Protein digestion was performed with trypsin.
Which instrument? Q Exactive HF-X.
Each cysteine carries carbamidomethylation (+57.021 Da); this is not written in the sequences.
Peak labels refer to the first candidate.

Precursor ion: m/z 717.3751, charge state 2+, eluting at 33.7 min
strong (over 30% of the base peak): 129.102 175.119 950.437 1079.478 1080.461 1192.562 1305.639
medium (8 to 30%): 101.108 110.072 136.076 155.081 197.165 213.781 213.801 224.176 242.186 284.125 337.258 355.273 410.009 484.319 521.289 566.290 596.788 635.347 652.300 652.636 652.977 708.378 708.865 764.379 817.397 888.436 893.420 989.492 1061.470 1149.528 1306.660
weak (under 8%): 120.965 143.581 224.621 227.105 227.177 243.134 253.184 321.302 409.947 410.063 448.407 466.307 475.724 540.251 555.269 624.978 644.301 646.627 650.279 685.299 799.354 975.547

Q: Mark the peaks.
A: 175.119 (y1), 521.289 (y4), 764.379 (y6), 893.420 (y7), 950.437 (y8), 475.724 (y8^2), 1079.478 (y9), 540.251 (y9^2), 1192.562 (y10), 596.788 (y10^2), 1305.639 (y11), 242.186 (b2), 355.273 (b3), 484.319 (b4), 1061.470 (y9-18), 224.176 (b2-18), 337.258 (b3-18), 466.307 (b4-18), 101.108 (a1), 708.378 (precursor-18^2), 708.865 (precursor-17^2), 227.177 (internal LL), 243.134 (internal LE)

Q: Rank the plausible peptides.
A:
  KLLEGEENSMKR	very strong